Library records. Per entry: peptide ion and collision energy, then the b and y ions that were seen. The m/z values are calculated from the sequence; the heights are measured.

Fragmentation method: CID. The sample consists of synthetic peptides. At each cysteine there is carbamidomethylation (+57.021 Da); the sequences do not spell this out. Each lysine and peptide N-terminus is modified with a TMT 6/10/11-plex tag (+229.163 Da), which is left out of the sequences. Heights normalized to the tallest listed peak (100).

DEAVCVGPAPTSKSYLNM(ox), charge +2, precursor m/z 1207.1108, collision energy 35
345.197|5 [b1]; 474.240|21 [b2]; 545.277|32 [b3]
644.345|47 [b4]; 804.376|63 [b5]; 805.427|16 [y13^2+]
885.977|16 [b13^2+]; 903.444|79 [b6]; 929.493|21 [b14^2+]
960.466|53 [b7]; 1011.024|42 [b15^2+]; 1067.566|68 [b16^2+]
1087.566|5 [y7]; 1124.588|100 [b17^2+]; 1128.556|53 [b9]
1285.666|32 [y9]; 1326.656|5 [b11]; 1453.756|21 [y11]
1510.777|63 [y12]; 1609.846|11 [y13]; 1769.876|16 [y14]
1770.946|11 [b13]

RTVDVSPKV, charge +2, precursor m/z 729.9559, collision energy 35
386.271|6 [b1]; 475.344|2 [y2]; 487.319|1 [b2]
572.397|33 [y3]; 586.387|4 [b3]; 659.429|17 [y4]
671.416|28 [b8^2+]; 701.414|100 [b4]; 758.497|84 [y5]
800.483|7 [b5]; 873.524|5 [y6]; 887.515|6 [b6]
972.593|3 [y7]; 1073.640|10 [y8]

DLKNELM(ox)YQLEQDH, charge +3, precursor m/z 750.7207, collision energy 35
271.104|5 [y2]; 345.197|9 [b1]; 465.295|5 [b4^2+]
529.816|27 [b5^2+]; 586.358|23 [b6^2+]; 641.289|9 [y5]
659.876|14 [b7^2+]; 718.312|14 [y11^2+]; 805.437|45 [b9^2+]
861.979|32 [b10^2+]; 926.500|45 [b11^2+]; 932.411|5 [y7]
953.483|9 [y13^2+]; 990.529|23 [b12^2+]; 1048.043|100 [b13^2+]

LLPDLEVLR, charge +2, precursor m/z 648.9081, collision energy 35
315.203|9 [y5^2+]; 343.254|31 [b1]; 387.271|17 [y3]
456.338|43 [b2]; 516.314|1 [y4]; 629.398|100 [y5]
668.418|81 [b4]; 744.425|2 [y6]; 781.502|5 [b5]
841.478|46 [y7]; 910.545|27 [b6]; 954.562|23 [y8]
1009.613|12 [b7]; 1122.697|10 [b8]